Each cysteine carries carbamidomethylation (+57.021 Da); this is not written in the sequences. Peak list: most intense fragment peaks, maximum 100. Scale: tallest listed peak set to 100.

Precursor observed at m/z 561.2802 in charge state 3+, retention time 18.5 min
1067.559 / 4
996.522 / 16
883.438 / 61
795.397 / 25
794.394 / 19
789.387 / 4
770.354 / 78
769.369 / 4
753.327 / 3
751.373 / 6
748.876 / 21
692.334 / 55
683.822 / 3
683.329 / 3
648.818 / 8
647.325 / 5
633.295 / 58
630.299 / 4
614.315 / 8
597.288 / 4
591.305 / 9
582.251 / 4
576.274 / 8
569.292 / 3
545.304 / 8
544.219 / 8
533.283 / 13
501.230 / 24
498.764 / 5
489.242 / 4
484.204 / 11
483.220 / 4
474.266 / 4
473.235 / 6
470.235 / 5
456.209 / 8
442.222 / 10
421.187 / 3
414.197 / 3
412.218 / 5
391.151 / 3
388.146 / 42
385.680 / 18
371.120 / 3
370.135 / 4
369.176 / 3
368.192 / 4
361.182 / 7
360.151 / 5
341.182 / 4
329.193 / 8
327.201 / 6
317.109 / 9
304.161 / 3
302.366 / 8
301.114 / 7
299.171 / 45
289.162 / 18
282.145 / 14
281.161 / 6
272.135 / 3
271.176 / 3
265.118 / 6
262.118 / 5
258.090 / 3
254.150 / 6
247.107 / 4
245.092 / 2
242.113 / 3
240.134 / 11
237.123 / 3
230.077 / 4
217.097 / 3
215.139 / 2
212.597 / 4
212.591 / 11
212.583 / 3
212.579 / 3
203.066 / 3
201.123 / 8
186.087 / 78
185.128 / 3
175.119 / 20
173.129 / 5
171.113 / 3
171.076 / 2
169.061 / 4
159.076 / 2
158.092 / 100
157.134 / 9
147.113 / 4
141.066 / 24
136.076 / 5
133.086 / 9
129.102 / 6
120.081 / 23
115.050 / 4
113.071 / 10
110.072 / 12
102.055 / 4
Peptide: NAISDNAIIHGSAQ[+0.9840]NR 0.98
Chemical formula: C68H112N24O26
Theoretical neutral mass: 1680.8180 Da
Explained intensity: 72%
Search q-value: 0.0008
Precursor neutral mass: 1680.819 Da
Ion assignments:
110.072,imm(H)
141.066,int(SA-H2O)
157.134,int(AI-CO)
158.092,a(2)
159.076,int(SA)
169.061,b(2)-NH3
173.129,int(IS-CO)
175.119,y(1)
185.128,int(AI)
186.087,b(2)
201.123,int(IS)
203.066,int(SD)
230.077,int(DN)
271.176,a(3)
272.135,y(2)-NH3
281.161,b(3)-H2O
282.145,b(3)-NH3
289.162,y(2)
299.171,b(3)
301.114,int(DNA)
317.109,int(SDN)
368.192,b(4)-H2O
369.176,b(4)-NH3
385.680,y(7)++
388.146,int(SDNA)
414.197,int(DNAI)
442.222,y(8)++
473.235,a(5)
483.220,b(5)-H2O
484.204,b(5)-NH3
489.242,y(4)
498.764,y(9)++
501.230,b(5)
576.274,y(5)
591.305,y(11)++
633.295,y(6)
648.818,y(12)++
683.329,y(13)-H2O++
683.822,y(13)-NH3++
692.334,y(13)++
748.876,y(14)++
753.327,y(7)-NH3
770.354,y(7)
883.438,y(8)
996.522,y(9)
1067.559,y(10)

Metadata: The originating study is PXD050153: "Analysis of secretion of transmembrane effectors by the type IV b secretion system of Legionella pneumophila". The sample analysed here came from Legionella pneumophila. The protease here was trypsin. Measured on Q Exactive (HCD).